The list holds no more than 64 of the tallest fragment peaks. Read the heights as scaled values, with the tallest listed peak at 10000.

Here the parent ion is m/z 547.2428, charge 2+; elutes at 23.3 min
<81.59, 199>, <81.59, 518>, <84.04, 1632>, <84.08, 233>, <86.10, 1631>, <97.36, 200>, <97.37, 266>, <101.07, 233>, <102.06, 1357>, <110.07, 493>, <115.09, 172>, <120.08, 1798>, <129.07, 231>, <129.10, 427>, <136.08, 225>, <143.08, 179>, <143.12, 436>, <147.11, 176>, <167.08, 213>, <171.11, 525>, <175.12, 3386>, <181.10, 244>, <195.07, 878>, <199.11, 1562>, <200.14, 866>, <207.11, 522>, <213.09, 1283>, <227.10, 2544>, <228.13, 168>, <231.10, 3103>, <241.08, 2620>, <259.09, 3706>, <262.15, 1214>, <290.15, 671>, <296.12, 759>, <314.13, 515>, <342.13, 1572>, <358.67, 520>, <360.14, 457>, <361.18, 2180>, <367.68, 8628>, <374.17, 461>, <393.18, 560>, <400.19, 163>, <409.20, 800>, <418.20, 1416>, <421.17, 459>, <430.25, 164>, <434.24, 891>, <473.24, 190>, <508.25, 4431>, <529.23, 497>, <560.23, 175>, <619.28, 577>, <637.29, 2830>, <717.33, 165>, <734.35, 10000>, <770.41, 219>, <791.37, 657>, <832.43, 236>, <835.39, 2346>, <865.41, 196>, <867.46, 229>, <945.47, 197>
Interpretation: EETPEFADR
Match probability: 99%
Modifications: none; Monoisotopic mass: 1092.4724 Da; Precursor error: -1.2 ppm; Backbone bonds with an ion: 7 of 8; Protein: Small ribosomal subunit protein uS5 (rpsE, A1B044); Species: Paracoccus denitrificans; Stretches of unproven order: none
Ion assignments:
E-H2O immonium: 84.04
a1: 102.06
F immonium: 120.08
int TP-CO: 171.11
y1: 175.12
int TP-H2O: 181.10
int TP: 199.11
int PE: 227.10
a2: 231.10
b2-H2O: 241.08
b2: 259.09
y2: 290.15
b3-H2O: 342.13
y6-H2O++: 358.67
b3: 360.14
y3: 361.18
y6++: 367.68
int PEF: 374.17
y7-H2O++: 409.20
y7++: 418.20
y4: 508.25
int PEFAD: 560.23
y5-H2O: 619.28
y5: 637.29
y6: 734.35
y7: 835.39

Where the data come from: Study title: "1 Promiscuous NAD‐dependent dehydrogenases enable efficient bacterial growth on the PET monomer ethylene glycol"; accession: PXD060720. organism=Paracoccus denitrificans SD1. Recorded for this sample: material: cells. Proteins were digested with trypsin. Acquisition: HCD on Orbitrap Exploris 480.